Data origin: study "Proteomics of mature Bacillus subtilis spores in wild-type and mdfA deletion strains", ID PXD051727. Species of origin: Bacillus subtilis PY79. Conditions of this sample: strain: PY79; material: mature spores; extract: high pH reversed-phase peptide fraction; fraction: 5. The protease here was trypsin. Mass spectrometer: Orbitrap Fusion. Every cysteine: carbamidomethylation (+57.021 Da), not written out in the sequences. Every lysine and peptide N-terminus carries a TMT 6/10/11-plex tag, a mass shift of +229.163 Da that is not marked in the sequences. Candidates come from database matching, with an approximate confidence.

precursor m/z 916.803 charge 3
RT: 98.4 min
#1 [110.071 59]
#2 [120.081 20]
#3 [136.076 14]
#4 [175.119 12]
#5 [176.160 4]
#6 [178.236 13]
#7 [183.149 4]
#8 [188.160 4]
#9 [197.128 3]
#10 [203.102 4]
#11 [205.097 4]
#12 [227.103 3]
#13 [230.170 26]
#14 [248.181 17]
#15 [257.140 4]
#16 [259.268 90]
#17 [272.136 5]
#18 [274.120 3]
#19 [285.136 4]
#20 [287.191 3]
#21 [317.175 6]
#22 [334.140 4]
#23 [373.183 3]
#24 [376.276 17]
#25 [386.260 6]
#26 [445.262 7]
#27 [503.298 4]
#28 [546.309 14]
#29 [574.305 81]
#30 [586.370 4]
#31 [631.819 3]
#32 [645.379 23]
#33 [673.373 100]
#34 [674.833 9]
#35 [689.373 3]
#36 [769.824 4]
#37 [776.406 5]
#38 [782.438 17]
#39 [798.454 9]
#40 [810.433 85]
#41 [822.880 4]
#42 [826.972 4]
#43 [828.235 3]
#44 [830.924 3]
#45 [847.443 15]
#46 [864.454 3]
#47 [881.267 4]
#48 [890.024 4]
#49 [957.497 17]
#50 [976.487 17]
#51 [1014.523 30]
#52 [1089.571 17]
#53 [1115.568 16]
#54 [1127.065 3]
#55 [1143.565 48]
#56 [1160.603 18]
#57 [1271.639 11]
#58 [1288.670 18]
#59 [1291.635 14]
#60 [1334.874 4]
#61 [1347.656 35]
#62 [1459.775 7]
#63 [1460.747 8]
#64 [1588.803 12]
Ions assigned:
y1 +R 175.119
y4 +ITN 503.298
y5 +W 689.373
y6 +S 776.406
y7 +A 847.443
y8 +E 976.487
y9 +L 1089.571
y10 +A 1160.603
y11 +Q 1288.670
b1 +G 287.191
b3 +GT 445.262
b4 +E 574.305
b5 +V 673.373
b6 +H 810.433
b7 +F 957.497
b8 +G 1014.523
b9 +E 1143.565
b11 +FG 1347.656
b12 +I 1460.747
b13 +Q 1588.803
y2-NH3 272.136
y3-NH3 373.183
y11-NH3 1271.639
a4 546.309
a5 645.379
a6 782.438
a9 1115.568
int. FG 205.097
int. HF-CO 257.140
int. SW 274.120
int. HF 285.136
int. FGE 334.140
imm H 110.071
imm F 120.081
intact tag 230.170
Leading candidate: GGTEVHFGEFGIQALEASWITNR
Est. probability: 0.99
Elemental formula: C121[13C]4H187N32[15N]O37; Calculated mass: 2747.3870 Da; Share of listed intensity explained: 74%; Source protein: Large ribosomal subunit protein uL16 (rplP, P14577); Residues: 23-45; Observed mass: 2747.387 Da